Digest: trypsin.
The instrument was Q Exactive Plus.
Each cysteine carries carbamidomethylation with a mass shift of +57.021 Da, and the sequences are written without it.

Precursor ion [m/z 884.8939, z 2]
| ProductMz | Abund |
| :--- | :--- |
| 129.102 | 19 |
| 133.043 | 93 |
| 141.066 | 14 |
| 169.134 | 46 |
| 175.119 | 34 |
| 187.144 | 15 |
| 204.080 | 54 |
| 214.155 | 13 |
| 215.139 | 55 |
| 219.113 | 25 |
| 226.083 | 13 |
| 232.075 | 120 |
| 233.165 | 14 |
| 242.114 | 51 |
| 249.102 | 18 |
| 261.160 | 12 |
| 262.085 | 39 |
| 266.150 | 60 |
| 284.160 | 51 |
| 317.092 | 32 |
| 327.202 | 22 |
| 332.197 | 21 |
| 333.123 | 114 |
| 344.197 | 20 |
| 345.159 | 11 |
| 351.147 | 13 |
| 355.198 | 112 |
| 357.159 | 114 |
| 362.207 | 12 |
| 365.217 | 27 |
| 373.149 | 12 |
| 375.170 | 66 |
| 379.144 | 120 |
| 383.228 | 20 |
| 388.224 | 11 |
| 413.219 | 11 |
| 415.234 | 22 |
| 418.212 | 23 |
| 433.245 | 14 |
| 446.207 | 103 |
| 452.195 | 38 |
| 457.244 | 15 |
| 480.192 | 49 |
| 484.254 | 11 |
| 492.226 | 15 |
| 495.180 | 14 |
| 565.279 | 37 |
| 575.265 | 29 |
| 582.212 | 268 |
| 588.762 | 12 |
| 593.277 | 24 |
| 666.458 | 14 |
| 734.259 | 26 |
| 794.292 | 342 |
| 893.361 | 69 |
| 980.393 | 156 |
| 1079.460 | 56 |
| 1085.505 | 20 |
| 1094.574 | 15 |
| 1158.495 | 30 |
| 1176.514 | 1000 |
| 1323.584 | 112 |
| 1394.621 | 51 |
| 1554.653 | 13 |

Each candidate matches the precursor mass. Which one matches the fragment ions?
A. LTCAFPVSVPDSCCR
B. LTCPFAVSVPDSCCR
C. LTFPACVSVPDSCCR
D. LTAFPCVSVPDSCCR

A fits best. In terms of matched b and y ions, the counts are 16 for A, 11 for B, 10 for C and 10 for D.

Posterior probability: 0.99
Labelled peaks:
  1176.514 y10
  794.292 y6
  582.212 y4
  980.393 y8
  232.075 internal CA
  379.144 internal CAF
  333.123 internal TCA
  357.159 b3-H2O
  1323.584 y11
  446.207 b4
  133.043 Imm-C(cam)
  893.361 y7
  375.170 b3
  266.150 internal PVS-H2O
  1079.460 y9
  215.139 b2
  204.080 internal CA-CO
  1394.621 y12
  284.160 internal PVS
  480.192 internal TCAF
  262.085 internal TC
  565.279 a5
  175.119 y1
  1158.495 y10-H2O
  575.265 b5-H2O
  219.113 internal AF
  593.277 b5
  418.212 a4
  415.234 internal AFPV
  344.197 internal FPV
  383.228 internal PVSV
  187.144 a2
  495.180 y3
  1554.653 y13
  588.762 y10²⁺